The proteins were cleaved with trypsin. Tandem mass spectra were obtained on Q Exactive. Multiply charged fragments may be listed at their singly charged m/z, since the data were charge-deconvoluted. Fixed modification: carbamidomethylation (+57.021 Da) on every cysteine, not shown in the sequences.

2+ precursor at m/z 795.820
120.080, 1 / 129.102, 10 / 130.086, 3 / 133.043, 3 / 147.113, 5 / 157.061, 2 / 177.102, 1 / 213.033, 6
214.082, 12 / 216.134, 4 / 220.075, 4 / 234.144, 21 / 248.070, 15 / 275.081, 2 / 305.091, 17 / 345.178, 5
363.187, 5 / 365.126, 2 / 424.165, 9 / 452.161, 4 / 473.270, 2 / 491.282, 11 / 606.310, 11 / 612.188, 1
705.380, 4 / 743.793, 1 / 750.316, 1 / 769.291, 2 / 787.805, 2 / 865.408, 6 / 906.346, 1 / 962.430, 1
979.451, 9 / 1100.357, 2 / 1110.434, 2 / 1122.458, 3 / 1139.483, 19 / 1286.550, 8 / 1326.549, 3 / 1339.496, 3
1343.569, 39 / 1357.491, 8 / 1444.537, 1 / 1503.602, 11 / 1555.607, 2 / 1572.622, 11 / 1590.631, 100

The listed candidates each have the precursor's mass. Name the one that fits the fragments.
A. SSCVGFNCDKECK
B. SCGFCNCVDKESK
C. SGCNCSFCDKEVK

Candidate B, SCGFCNCVDKESK. The number of matched b and y ions is 3 for A, 19 for B and 5 for C.

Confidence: 99%
Peak identities:
imm F	120.080
y1-H2O	129.102
y1-NH3	130.086
imm C(cam)	133.043
y1	147.113
y2-H2O	216.134
a2	220.075
y2	234.144
b2	248.070
internal CN	275.081
b3	305.091
y3-H2O	345.178
y3	363.187
internal CGF	365.126
a4	424.165
b4	452.161
y4-H2O	473.270
y4	491.282
y5	606.310
b5	612.188
y6	705.380
y12-NH3²⁺	743.793
y7	865.408
y8-NH3	962.430
y8	979.451
b9	1100.357
y9-NH3	1122.458
y9	1139.483
y10	1286.550
y11-NH3	1326.549
b11-H2O	1339.496
y11	1343.569
b11	1357.491
b12	1444.537
y12	1503.602
prec	1590.631